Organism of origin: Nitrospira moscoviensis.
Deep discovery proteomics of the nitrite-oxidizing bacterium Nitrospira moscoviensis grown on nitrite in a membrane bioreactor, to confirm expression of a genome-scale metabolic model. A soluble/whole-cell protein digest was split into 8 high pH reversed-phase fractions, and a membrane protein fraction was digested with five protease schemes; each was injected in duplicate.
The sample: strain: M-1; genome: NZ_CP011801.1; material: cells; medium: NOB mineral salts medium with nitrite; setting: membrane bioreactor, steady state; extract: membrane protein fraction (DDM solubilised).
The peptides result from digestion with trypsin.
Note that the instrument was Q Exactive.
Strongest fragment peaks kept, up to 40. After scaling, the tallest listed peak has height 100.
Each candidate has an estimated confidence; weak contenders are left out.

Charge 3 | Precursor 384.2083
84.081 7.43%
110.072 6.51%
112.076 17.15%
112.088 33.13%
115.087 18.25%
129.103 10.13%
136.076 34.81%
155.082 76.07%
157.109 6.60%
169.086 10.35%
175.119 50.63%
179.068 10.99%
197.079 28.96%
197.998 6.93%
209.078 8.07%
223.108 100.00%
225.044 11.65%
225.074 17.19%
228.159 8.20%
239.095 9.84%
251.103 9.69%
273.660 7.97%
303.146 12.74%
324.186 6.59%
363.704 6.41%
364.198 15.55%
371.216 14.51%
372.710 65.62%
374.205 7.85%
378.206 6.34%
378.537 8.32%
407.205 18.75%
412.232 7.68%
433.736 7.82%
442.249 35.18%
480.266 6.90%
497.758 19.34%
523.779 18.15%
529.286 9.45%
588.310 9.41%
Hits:
1) SYRPTSAGRR, probability 99%
Calculated monoisotopic mass: 1149.6003 Da
Precursor mass error: +2.4 ppm
Cleavages seen: 5 of 9
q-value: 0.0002
From protein: Large ribosomal subunit protein uL2 (rplB, A0A0K2GAK5)
Measured neutral mass: 1149.603 Da
Order not fixed by the main ion series: S1-Y2, S6-R9
Assigned peaks:
| m/z | ion |
|---|---|
| 223.108 | a2 |
| 372.710 | y7(2+) |
| 175.119 | y1 |
| 442.249 | y4-NH3 |
| 136.076 | Imm-Y |
| 112.088 | Imm-R-NH3 |
| 407.205 | b3 |
| 523.779 | y9-NH3(2+) |
| 364.198 | y7-NH3(2+) |
| 371.216 | y3-NH3 |
| 251.103 | b2 |
| 529.286 | y5-NH3 |
| 378.537 | prec-NH3(3+) |
| 273.660 | y5(2+) |
| 157.109 | y1-H2O |
| 324.186 | y6(2+) |
| 363.704 | y7-H2O(2+) |
| 378.206 | prec-H2O(3+) |